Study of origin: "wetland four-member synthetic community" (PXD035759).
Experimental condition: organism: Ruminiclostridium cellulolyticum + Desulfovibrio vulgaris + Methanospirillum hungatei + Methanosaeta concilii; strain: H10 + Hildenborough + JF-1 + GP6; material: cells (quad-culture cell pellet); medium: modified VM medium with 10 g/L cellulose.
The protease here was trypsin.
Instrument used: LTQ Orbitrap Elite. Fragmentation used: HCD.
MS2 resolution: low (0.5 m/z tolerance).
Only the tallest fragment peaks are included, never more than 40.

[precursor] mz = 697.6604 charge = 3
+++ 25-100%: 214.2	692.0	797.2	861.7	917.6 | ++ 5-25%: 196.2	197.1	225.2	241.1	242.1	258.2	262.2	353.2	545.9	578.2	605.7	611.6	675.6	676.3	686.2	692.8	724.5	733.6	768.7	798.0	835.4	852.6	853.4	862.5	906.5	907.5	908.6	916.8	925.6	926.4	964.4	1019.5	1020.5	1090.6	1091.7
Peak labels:
262.2: y2
578.2: y5
835.4: y7
906.5: y8
1019.5: y9
1090.6: y10
545.9: y10++
675.6: y12++
768.7: y14++
797.2: y15++
861.7: y16++
925.6: y17++
242.1: b2
852.6: y16-H2O++
225.2: b2-NH3
353.2: b3-NH3
214.2: a2
692.0: prec-H2O+++
907.5: y8 M+1
1020.5: y9 M+1
1091.7: y10 M+1
Sequence: QIQEGADMQALAEKNSDDK, probability 99%
Modifications: none; Formula: C84H139N25O35S; Calculated mass: 2089.9586 Da; Backbone bonds with an ion: 11 of 18; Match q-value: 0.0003; Protein match: peptidylprolyl isomerase (Ccel_3089, B8I055); Neutral mass: 2089.959 Da; Residues whose order the peaks leave open: Q1-I2, A6-D7, M8-Q9, E13-K14, N15-D17, D18-K19